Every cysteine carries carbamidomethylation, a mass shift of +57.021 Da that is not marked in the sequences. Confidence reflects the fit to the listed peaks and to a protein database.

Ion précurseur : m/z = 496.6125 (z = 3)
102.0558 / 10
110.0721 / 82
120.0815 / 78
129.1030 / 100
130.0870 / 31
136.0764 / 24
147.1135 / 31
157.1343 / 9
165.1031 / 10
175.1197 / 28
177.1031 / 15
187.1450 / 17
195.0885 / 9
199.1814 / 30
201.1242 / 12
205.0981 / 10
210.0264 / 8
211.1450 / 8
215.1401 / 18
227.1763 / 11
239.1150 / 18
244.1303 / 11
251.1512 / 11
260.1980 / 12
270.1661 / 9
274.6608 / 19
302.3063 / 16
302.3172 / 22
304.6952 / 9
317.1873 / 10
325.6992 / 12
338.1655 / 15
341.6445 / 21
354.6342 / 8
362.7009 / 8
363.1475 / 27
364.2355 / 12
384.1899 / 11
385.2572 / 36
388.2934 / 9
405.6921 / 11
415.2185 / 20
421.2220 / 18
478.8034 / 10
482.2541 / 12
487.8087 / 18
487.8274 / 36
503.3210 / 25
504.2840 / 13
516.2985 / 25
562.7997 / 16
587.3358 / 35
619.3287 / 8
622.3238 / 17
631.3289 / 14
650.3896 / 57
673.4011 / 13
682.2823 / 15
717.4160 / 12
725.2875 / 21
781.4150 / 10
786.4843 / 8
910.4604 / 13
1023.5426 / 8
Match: LLHTLEGHAMPIR (secure, 99%)
Modified residues: none | Elemental formula: C66H110N20O17S | Mass error: +5.2 ppm | Intensity explained: 29% | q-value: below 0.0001 | Neutral mass: 1486.816 Da | Order not fixed by the main ion series: P11-I12
Fragment matches: 102.0558 = immonium E | 110.0721 = immonium H | 175.1197 = y_1 | 199.1814 = a_2 | 227.1763 = b_2 | 362.7009 = y_6^2+ | 364.2355 = b_3 | 385.2572 = y_3 | 421.2220 = y_11^3+ | 516.2985 = y_4 | 562.7997 = y_10^2+ | 587.3358 = y_5 | 622.3238 = y_11-H2O^2+ | 631.3289 = y_11^2+ | 781.4150 = y_7 | 910.4604 = y_8 | 1023.5426 = y_9

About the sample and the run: Source organism: Bos taurus. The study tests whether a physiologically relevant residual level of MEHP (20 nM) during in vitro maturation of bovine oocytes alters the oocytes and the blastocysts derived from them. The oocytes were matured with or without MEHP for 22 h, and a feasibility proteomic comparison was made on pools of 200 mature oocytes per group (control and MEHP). Enzymatic digestion was performed using trypsin. Source instrument: Q Exactive.